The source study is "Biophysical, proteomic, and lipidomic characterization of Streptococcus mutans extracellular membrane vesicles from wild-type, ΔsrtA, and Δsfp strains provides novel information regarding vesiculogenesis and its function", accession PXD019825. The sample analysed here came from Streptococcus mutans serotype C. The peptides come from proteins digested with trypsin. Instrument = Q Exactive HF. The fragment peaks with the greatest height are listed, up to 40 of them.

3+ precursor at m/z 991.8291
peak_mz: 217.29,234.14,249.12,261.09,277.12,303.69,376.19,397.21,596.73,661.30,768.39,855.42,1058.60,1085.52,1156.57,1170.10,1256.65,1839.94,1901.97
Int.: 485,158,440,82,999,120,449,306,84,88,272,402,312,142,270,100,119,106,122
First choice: FEVMEASANGVGGLKEVVAMVSGQSVYSK (90%)
Modified residues: none; Monoisotopic mass: 2972.4623 Da; Error: +1.1 ppm; Share of listed intensity explained: 70%; Backbone bonds with an ion: 8 of 28; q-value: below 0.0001; Protein match: Peptide chain release factor 1 (prfA, Q8DU64); Protein positions: 148-176; Species: Streptococcus mutans; Neutral mass: 2972.465 Da
Fragment assignments: y2 at 234.14 | a2 at 249.12 | int. ME at 261.09 | b2 at 277.12 | b3 at 376.19 | y3 at 397.21 | y7 at 768.39 | y8 at 855.42 | y10 at 1085.52 | y11 at 1156.57